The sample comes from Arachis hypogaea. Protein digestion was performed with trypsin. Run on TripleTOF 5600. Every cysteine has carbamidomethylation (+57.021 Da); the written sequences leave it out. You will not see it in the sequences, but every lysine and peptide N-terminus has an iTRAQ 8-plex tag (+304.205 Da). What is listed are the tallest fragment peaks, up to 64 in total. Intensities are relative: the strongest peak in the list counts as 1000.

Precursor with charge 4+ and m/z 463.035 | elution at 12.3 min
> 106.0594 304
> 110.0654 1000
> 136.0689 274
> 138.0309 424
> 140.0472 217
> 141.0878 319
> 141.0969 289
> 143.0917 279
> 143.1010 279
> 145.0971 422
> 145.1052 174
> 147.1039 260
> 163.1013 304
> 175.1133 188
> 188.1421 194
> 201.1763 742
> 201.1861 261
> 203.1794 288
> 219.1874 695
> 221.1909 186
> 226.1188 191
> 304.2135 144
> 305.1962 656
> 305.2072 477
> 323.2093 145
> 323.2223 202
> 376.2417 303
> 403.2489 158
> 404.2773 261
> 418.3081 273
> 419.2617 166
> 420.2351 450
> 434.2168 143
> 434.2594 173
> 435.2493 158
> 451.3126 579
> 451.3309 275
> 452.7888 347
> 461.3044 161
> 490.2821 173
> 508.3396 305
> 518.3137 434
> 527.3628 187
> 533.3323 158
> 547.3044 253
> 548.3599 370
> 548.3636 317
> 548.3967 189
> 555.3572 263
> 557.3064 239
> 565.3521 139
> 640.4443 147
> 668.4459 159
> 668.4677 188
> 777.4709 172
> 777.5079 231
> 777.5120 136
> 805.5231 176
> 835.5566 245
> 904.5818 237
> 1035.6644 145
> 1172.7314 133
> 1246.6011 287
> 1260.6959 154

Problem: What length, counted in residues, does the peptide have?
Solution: Its length is 12 residues.

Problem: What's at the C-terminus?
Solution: Lysine, K.

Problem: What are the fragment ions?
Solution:
y1 +K	451.31
y2 +P	548.36
y5 +GAT	777.47
b2 +LH	555.36
b3 +L	668.45
b4^2+ +H	403.25
b5 +V	904.58
b5^2+	452.79
b8^2+ +PAG	565.35
a2	527.36
a3	640.44

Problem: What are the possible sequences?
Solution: LHLHVPAGATPK
Confidence in the match: 99%